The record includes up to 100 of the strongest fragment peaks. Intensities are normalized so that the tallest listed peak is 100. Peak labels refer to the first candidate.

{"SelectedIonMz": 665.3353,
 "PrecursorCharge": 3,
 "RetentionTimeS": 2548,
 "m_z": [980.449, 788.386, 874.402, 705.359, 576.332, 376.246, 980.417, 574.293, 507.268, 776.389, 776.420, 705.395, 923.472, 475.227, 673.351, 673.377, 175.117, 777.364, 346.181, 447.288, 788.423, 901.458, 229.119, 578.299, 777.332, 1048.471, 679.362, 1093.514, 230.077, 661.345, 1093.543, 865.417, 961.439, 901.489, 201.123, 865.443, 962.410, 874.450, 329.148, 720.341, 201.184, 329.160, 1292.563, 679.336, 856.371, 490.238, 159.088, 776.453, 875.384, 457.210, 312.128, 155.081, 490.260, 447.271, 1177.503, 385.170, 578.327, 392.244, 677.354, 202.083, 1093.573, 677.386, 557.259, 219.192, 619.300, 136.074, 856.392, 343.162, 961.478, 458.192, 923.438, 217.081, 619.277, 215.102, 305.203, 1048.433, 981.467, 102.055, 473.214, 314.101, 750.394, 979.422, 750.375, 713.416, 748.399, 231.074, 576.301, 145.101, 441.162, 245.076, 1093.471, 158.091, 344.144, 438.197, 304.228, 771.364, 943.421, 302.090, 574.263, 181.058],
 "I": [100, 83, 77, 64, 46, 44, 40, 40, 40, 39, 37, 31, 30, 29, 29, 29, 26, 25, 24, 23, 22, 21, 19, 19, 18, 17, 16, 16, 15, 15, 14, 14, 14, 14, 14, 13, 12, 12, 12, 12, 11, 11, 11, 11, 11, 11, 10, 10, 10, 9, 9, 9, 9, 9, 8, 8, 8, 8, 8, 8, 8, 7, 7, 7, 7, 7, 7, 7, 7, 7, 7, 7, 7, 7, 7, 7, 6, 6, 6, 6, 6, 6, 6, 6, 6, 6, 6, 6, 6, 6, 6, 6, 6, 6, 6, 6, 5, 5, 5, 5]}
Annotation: 102.055: E immonium, 158.091: y1-17, 175.117: y1, 329.160: y3-17, 344.144: int DDL, 346.181: y3, 392.244: b1, 457.210: y4-18, 458.192: y4-17, 475.227: y4, 507.268: b2, 557.259: y5-17, 574.293: y5, 578.299: b3, 661.345: b4-18, 673.351: y6, 679.362: b4, 750.394: b5, 771.364: y7-17, 788.386: y7, 865.417: b6, 901.489: y8, 980.449: b7, 1093.543: b8
Proposed sequence: [iTRAQ8plex]-SDATADDLIDVVEGNR (very strong, 99%)
Modifications: an iTRAQ 8-plex tag on the N-terminus; Theoretical neutral mass: 1992.9907 Da; Mass error: -3.3 ppm; Intensity explained: 33%; From protein: Developmentally regulated GTP binding protein 1 (DRG1, A0ABI8AM41); Protein positions: 223-238; Precursor neutral mass: 1992.984 Da; Order taken from the database: G14-N15

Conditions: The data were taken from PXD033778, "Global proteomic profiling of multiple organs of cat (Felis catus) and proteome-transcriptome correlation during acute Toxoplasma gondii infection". The biological source of the sample is Felis catus. Recorded for this sample: time: 7 days post-infection. The sample was digested using trypsin. Run on TripleTOF 5600.